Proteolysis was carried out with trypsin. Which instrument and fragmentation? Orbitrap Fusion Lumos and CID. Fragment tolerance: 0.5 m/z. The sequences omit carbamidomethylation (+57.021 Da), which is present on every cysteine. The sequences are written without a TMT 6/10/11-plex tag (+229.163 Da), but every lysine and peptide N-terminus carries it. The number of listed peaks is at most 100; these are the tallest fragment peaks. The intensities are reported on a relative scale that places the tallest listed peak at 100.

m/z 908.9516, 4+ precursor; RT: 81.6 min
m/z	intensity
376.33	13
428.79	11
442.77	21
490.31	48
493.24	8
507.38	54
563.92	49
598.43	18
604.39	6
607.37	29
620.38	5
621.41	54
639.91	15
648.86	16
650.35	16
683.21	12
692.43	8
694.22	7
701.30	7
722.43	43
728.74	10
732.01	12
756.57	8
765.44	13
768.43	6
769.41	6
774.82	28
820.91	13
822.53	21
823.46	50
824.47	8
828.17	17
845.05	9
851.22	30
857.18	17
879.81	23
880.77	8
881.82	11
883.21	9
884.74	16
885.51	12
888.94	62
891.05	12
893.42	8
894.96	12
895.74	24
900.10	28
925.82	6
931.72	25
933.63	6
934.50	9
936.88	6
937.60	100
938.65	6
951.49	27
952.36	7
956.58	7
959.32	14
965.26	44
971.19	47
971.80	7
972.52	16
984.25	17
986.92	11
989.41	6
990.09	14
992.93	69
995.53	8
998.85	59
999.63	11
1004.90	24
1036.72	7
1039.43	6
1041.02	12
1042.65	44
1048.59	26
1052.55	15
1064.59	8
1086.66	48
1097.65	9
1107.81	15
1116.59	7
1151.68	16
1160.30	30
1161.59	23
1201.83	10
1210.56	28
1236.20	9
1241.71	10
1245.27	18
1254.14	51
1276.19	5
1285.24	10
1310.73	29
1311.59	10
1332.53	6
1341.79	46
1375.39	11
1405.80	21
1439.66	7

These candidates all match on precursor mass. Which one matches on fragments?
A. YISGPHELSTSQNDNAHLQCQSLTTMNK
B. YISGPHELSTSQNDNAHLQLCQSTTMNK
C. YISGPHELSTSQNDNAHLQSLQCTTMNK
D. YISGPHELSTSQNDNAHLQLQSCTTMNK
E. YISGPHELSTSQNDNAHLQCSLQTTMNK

E, which is YISGPHELSTSQNDNAHLQCSLQTTMNK.

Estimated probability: 99%
Ions assigned: y_3 621.41, b_7^2+ 507.38, y_20^2+ 1254.14, y_5 823.46, b_8^2+ 563.92, y_2 490.31, b_27^3+ 1086.66, b_24^3+ 971.19, b_22^2+ 1341.79, y_4 722.43, y_18^2+ 1160.30, y_21^2+ 1310.73, b_9^2+ 607.37, y_19^2+ 1210.56, y_6 951.49, b_19^2+ 1161.59, b_23^2+ 1405.80, b_6^2+ 442.77, b_13^2+ 822.53, b_16^2+ 972.52, b_4 650.35, y_8 1151.68, y_16^2+ 1052.55, b_12^2+ 765.44, y_1 376.33, b_17^2+ 1041.02, y_22^2+ 1375.39, b_20^2+ 1241.71, b_21^2+ 1285.24, y_6-NH3 934.50, b_18^2+ 1097.65, y_7 1064.59, y_15^2+ or b_7-H2O 995.53, y_5 M+1 824.47, y_10 1439.66, y_6 M+1 952.36, b_11^2+ 701.30, y_17^2+ 1116.59, b_15^2+ 936.88, y_6-H2O 933.63, y_3-NH3 604.39, b_21-H2O^2+ 1276.19